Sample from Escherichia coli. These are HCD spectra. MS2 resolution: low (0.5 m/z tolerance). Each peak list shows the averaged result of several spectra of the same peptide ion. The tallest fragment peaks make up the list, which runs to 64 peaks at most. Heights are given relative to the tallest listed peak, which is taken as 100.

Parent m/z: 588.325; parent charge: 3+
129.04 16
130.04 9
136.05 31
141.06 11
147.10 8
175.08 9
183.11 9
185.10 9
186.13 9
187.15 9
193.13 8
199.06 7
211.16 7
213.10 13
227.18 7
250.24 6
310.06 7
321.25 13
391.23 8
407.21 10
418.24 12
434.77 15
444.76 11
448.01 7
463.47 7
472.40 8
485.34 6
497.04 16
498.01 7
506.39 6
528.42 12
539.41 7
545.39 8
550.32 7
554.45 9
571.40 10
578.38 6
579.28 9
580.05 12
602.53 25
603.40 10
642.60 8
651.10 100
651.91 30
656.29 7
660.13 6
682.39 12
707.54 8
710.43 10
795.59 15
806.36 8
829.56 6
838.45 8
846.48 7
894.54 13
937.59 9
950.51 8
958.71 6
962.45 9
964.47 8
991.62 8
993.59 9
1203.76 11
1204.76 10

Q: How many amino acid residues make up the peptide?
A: 17 residues in total.

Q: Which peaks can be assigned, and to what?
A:
y1: 147.10
y5: 545.39
y6: 682.39
y7: 795.59
y8: 894.54
y8²⁺: 448.01
y9: 993.59
y11: 1203.76
y11²⁺: 602.53
y12²⁺: 651.10
y13³⁺: 472.40
y16²⁺: 846.48
b2: 129.04
b4²⁺: 175.08
b10-H2O: 950.51
immonium Y: 136.05
y11 M+1: 1204.76

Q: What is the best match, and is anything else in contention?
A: AGGYNPPIVVIHGNQVK, probability 99%